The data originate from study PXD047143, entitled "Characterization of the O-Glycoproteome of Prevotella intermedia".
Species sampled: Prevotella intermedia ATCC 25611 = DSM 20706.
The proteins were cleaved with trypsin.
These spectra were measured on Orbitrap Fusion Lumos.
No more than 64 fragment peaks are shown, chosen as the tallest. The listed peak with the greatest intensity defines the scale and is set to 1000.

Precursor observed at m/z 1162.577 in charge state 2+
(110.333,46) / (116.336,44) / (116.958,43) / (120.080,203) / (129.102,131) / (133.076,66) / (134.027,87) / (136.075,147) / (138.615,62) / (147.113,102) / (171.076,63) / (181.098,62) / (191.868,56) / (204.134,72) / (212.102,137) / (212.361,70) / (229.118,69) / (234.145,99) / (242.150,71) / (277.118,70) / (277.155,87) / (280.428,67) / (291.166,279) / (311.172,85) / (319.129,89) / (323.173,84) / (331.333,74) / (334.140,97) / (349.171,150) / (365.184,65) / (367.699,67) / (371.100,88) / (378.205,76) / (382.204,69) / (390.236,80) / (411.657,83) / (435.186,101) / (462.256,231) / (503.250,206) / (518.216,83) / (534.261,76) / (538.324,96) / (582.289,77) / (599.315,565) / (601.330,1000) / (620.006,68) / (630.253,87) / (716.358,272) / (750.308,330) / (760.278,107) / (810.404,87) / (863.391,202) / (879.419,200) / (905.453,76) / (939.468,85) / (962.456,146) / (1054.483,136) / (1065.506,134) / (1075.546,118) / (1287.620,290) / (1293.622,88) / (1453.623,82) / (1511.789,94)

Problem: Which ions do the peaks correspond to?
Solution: 599.32 = y5; 750.31 = y6; 1287.62 = y11; 462.26 = y4; 120.08 = Imm-F; 863.39 = y7; 349.17 = y3; 136.08 = Imm-Y; 962.46 = y8; 129.10 = y1-H2O; 1075.55 = y9; 147.11 = y1; 435.19 = internal TGFE; 234.15 = y2; 334.14 = internal GFE; 538.32 = internal PDLVI; 277.16 = b2; 810.40 = b7; 582.29 = b5; 378.21 = b3

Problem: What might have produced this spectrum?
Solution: YLTGFEVLNPDLVIC[Trioxidation]HLDSK
Confidence: 0.90

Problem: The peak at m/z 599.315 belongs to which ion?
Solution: The peak at m/z 599.315 is the ion y5, which here means the last 5 residues (HLDSK), charge 1+.

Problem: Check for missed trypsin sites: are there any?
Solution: No missed sites.

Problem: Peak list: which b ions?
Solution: b2, b3, b5 and b7.

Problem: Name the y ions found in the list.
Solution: y1, y2, y3, y4, y5, y6, y7, y8, y9 and y11.